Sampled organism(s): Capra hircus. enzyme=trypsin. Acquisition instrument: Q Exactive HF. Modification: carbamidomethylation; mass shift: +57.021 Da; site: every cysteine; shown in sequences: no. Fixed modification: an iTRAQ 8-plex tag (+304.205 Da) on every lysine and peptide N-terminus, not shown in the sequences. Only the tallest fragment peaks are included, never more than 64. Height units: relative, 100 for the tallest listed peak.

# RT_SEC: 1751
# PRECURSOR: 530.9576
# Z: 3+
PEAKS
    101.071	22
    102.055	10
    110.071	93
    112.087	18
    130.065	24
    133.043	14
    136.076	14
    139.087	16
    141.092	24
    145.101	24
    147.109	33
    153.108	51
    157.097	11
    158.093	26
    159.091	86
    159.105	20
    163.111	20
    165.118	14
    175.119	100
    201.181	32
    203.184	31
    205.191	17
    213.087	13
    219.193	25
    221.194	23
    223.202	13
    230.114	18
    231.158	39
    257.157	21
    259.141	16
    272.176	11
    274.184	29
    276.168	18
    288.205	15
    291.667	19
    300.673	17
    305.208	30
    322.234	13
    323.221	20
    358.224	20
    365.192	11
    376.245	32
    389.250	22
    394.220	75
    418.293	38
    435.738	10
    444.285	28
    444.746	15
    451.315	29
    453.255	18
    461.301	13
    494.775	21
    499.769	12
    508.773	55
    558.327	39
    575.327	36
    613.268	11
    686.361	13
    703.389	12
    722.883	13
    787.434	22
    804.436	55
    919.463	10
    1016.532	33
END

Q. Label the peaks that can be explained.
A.
101.071	immonium Q
112.087	immonium R-17
158.093	y1-17
159.091	immonium W
175.119	y1
213.087	int(PD)
230.114	int(TQ)
231.158	b1(2+)
259.141	y2-17
276.168	y2
389.250	y3
394.220	b4(2+)
435.738	b5-18(2+)
444.746	b5(2+)
499.769	b6-18(2+)
508.773	b6(2+)
558.327	b2-17
575.327	y4
686.361	y5-17
703.389	y5
787.434	b4
804.436	y6
919.463	y7
1016.532	b6

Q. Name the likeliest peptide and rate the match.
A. RNPDTQWITR (99%)